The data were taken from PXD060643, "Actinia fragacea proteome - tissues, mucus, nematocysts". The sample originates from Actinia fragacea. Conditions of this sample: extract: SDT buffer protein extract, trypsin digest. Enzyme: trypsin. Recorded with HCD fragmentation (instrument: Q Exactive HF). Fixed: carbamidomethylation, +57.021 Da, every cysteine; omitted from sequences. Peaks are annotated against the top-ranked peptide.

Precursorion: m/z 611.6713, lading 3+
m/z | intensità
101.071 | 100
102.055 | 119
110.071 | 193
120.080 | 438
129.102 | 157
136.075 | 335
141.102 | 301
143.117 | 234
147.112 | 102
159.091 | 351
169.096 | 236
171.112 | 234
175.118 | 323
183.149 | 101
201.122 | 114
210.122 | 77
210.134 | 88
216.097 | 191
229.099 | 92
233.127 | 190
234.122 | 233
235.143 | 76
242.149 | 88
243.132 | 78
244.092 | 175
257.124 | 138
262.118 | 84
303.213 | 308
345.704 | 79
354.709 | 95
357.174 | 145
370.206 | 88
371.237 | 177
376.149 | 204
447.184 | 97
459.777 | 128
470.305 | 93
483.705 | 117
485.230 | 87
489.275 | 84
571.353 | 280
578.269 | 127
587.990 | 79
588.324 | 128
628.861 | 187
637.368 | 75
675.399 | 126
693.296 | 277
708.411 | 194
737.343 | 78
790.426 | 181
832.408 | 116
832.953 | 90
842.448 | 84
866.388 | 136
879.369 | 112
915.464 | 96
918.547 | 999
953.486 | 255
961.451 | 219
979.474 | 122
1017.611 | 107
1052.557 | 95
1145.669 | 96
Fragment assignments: imm(Q) (101.071) | imm(H) (110.071) | imm(Y) (136.075) | a2 (141.102) | b2 (169.096) | y1 (175.118) | y6-H2O++ (345.704) | y6++ (354.709) | int. DIQ (357.174) | int. IQQ (370.206) | y3 (371.237) | int. PYD (376.149) | b4 (447.184) | y8++ (459.777) | y4 (470.305) | int. DIQQ (485.230) | y5 (571.353) | y15+++ (587.990) | y15+++ 13C (588.324) | y11-NH3++ (628.861) | y11++ (637.368) | y6 (708.411) | y14++ (832.953) | y8 (918.547) | y9 (1017.611) | y10 (1145.669)
Putative peptide: APYDIQQVPIHTVPVR - 99%
Monoisotopic mass: 1831.9945 Da
Matched intensity: 45%
Precursor neutral mass: 1831.992 Da
Residues the ladder does not order: Y3-D4, P9-I10, P14-V15
Further peaks fit a co-eluting peptide: GIVYDTGGLSIK (2+, m/z 611.84): y1 (147.112) | b2 (171.112) | y7 (675.399) | y8 (790.426) | y9 (953.486) | y10 (1052.557)